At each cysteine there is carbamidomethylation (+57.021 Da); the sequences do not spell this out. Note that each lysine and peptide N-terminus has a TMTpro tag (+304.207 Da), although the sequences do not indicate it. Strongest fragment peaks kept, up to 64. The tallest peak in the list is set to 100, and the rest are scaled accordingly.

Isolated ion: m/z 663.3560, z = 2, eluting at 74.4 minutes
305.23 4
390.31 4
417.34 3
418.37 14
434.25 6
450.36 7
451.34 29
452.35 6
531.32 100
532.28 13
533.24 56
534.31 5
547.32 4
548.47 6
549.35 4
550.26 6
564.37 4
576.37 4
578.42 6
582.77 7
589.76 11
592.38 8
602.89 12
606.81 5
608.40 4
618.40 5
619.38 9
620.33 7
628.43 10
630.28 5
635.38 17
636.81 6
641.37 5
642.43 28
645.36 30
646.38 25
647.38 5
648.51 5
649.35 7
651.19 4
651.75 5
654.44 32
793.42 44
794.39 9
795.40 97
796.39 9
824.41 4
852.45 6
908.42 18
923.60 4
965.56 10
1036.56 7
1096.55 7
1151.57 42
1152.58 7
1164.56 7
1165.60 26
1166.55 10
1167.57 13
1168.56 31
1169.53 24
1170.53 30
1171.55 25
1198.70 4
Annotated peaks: 531.32 [y5], 646.38 [y6 +D], 793.42 [y7 +F], 908.42 [y8 +D], 418.37 [b1 +I], 533.24 [b2 +D], 795.40 [b4 +FD], 852.45 [b5 +G], 965.56 [b6 +L], 1036.56 [b7 +A], 1151.57 [b8 +D], 628.43 [y6-H2O], 390.31 [a1], 654.44 [precursor-H2O^2], 532.28 [y5 M+1], 534.31 [b2 M+1], 647.38 [y6 M+1], 794.39 [y7 M+1], 796.39 [b4 M+1], 1152.58 [b8 M+1]
Top candidate: IDFDGLADR
Chance of being right: 0.99
Modifications: only the fixed ones
Monoisotopic mass: 1324.6948 Da
Precursor error: +2.0 ppm
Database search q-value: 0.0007
Source protein: Tricorn protease homolog (KY5_2665c, A0A291Q885)
Location: 556-564
Organism: Streptomyces formicae
Measured neutral mass: 1324.697 Da
Stretches of unproven order: none

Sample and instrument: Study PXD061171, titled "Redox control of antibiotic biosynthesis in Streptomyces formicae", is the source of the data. Source species: Streptomyces formicae. Recorded for this sample: material: whole-cell biomass; medium: SFM agar; time: 5 days growth. The proteins were cleaved with trypsin. Peptides were fragmented with CID and the spectra were recorded on Orbitrap Eclipse. Fragment m/z values are accurate only to about 0.5.